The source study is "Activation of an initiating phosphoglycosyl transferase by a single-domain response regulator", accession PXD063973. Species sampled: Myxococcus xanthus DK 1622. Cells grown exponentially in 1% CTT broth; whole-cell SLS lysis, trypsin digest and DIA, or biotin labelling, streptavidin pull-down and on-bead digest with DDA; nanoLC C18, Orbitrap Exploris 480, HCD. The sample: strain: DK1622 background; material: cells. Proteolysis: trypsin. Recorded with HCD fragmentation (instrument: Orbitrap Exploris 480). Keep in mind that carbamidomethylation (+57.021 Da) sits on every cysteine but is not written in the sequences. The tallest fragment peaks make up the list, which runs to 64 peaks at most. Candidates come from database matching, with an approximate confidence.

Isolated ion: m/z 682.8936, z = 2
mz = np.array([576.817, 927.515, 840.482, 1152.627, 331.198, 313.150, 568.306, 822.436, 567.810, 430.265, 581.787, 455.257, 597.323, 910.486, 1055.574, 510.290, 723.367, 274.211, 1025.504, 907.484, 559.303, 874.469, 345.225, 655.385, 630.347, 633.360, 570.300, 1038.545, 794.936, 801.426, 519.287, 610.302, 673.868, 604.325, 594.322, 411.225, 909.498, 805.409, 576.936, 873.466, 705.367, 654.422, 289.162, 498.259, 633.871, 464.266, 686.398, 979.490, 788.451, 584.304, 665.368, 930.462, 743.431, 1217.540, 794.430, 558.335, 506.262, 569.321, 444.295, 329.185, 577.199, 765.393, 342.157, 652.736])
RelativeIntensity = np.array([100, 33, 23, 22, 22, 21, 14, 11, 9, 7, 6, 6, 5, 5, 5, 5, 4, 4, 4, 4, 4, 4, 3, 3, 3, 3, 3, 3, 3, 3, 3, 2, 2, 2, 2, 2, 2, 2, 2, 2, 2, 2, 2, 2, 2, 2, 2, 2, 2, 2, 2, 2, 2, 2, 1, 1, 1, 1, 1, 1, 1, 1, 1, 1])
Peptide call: VLPQSPLAEVPSK
Confidence: 99%
Formula: C62H105N15O19; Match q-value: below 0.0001; Protein: Membrane protein (MXAN_5864, Q1D022); Position in protein: 141-153; Protein's organism: Myxococcus xanthus; Residues whose order the peaks leave open: P11-K13
Annotation: 313.150: int. PQS; 331.198: y3; 411.225: int. PLAE; 430.265: y4; 455.257: y9-H2O^2+; 464.266: y9^2+; 510.290: int. PLAEV; 519.287: y10-H2O^2+; 559.303: y5; 567.810: y11-H2O^2+; 568.306: y11-NH3^2+; 576.817: y11^2+; 594.322: int. PQSPLA; 630.347: y6; 633.360: y12^2+; 743.431: y7; 840.482: y8; 909.498: y9-H2O; 910.486: y9-NH3; 927.515: y9; 1038.545: y10-NH3; 1055.574: y10; 1152.627: y11